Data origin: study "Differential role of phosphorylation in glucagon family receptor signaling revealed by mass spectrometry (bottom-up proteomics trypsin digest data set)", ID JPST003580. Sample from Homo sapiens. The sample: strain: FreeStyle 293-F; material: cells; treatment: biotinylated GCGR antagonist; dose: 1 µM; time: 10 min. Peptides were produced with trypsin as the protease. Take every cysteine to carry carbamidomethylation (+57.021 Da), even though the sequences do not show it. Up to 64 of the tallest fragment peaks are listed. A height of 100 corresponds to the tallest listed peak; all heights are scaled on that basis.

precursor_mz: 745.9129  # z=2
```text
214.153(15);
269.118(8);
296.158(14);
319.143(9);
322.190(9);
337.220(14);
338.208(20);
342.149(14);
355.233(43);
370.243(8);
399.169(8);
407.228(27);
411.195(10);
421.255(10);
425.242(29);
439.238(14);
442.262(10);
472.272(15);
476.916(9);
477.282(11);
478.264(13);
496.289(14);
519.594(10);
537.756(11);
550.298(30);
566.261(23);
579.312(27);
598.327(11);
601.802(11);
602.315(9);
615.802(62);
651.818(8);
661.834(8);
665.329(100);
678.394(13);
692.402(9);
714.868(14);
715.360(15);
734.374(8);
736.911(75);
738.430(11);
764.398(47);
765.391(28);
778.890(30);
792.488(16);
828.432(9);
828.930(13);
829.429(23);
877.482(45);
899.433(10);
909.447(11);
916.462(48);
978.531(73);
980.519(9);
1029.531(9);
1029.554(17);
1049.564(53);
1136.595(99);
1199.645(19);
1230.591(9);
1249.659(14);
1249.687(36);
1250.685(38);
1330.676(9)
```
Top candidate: QLLSATLVDEVFR
Estimated confidence: secure, 99%
Modified residues: none | Error: -1.9 ppm | Share of listed intensity explained: 53% | Cleavages seen: 10 of 12 | From protein: Replication protein A 32 kDa subunit (RPA2, P15927) | Position in protein: 53-65 | Precursor neutral mass: 1489.811 Da | Order taken from the database: Q1-L2, F12-R13
Matched peaks:
214.153  a2
322.190  y2
337.220  b3-H2O
338.208  b3-NH3
355.233  b3
421.255  y3
425.242  b4-NH3
439.238  y7 2+
442.262  b4
550.298  y4
665.329  y5
736.911  parent-H2O 2+
764.398  y6
877.482  y7
978.531  y8
1049.564  y9
1136.595  y10
1249.687  y11
1250.685  y11 M+1